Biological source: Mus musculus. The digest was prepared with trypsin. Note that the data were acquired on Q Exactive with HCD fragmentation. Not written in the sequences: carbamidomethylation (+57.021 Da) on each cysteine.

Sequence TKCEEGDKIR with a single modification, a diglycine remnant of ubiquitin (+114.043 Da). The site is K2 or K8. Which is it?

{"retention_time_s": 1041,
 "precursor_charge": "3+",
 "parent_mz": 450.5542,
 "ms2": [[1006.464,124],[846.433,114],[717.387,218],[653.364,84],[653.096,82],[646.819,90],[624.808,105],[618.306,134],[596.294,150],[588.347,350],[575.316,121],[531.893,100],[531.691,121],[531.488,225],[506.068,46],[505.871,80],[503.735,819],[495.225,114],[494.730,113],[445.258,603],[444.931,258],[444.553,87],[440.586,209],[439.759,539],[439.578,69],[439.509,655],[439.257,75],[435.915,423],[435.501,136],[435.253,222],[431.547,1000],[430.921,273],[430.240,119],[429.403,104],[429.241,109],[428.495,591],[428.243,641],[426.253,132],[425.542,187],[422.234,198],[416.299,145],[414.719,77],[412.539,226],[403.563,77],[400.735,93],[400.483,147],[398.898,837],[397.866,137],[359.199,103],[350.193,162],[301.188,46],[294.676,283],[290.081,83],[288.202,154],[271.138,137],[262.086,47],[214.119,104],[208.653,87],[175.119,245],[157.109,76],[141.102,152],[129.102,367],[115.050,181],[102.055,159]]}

The modification is on K2: TK(gg)CEEGDKIR. The ion evidence from y5^2+ at 294.676, y8^2+ at 503.735 and y5 at 588.347 matches a modified K2 and not a modification on K8.

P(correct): 0.99
Peak labels: y8^2+ (503.735) | y5 (588.347) | y5^2+ (294.676) | y1 (175.119) | y6 (717.387) | y6-H2O^2+ (350.193) | Imm-E (102.055) | y2 (288.202) | y3 (416.299) | y8 (1006.464) | y7 (846.433) | y8-NH3^2+ (495.225) | y8-H2O^2+ (494.730) | y9^2+ (624.808) | y6^2+ (359.199) | prec-H2O^3+ (444.553) | y3^2+ (208.653) | y7-H2O^2+ (414.719) | y1-H2O (157.109)